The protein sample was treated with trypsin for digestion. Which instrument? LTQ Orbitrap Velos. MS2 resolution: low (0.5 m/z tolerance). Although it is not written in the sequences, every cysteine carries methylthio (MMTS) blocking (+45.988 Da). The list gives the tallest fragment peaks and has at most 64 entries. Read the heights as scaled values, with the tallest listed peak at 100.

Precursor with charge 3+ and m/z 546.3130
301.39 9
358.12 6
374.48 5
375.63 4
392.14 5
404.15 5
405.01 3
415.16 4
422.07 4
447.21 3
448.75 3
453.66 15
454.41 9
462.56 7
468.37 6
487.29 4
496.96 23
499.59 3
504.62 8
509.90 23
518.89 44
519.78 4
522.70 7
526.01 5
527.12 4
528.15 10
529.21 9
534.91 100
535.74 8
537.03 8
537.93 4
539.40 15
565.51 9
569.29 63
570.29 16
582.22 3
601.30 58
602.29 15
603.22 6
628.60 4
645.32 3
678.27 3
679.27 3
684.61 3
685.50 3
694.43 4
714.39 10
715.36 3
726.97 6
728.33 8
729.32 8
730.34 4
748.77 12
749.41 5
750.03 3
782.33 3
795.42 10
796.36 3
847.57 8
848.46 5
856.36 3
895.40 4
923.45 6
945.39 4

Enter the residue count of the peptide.
14 residues long.

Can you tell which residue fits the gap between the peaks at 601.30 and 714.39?
Gap of 113.09 observed, consistent with residue mass 113.08 for leucine or isoleucine (L/I).

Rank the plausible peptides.
ALLRDPEKLPESLR
Confidence: fairly high

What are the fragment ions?
y5 601.30 | y5(2+) 301.39 | y6 714.39 | y9(2+) 534.91 | y12(2+) 726.97 | b4 454.41 | b5 569.29 | b7 795.42 | b8 923.45 | b9(2+) 518.89 | b9-H2O(2+) 509.90 | b5+i 570.29 | y5+i 602.29 | y6+i 715.36 | b7+i 796.36

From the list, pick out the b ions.
b4, b5, b7, b8 and b9.